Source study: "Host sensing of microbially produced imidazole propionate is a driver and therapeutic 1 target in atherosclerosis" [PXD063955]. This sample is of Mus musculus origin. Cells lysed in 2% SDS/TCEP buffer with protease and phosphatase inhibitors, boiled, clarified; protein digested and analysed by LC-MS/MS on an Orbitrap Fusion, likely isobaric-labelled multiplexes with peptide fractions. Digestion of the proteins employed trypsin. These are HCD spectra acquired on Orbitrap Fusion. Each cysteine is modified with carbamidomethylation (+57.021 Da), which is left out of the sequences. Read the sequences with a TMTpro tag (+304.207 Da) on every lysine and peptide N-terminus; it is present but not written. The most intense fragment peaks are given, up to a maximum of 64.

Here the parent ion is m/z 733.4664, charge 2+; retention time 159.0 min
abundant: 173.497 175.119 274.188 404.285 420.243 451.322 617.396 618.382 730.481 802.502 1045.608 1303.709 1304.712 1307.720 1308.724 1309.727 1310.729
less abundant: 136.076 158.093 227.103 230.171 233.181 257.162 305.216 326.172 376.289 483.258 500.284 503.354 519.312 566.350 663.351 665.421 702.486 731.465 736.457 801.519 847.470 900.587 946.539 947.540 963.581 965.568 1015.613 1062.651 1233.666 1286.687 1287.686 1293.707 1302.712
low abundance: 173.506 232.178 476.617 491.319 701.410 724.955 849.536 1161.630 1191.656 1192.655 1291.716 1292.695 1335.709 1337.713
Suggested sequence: VVNLAVDK (99%)
Mods: only the fixed ones | Precursor error: +1.5 ppm | Explained intensity: 28% | Backbone bonds with an ion: 7 of 7 | Source protein: WD repeat-containing protein 3 (Wdr3, Q8BHB4) | Position in protein: 282-289 | Organism: Mus musculus | Order not fixed by the main ion series: none
Marked peaks:
mz,ion
451.322,y1
566.350,y2
665.421,y3
736.457,y4
849.536,y5
963.581,y6
1062.651,y7
404.285,b1
503.354,b2
617.396,b3
730.481,b4
801.519,b5
900.587,b6
1015.613,b7
376.289,a1
702.486,a4
724.955,parent-NH3++
305.216,tag ion
Further peaks fit a co-eluting peptide: DVVLAYPEVR, 2+, precursor 732.92. Ions: y1 175.119, y2 274.188, y4 500.284, b2 519.312, b3 618.382, y5 663.351, b4 731.465, b5 802.502, y7 847.470, y8 946.539, b6 965.568, y9 1045.608, b8 1191.656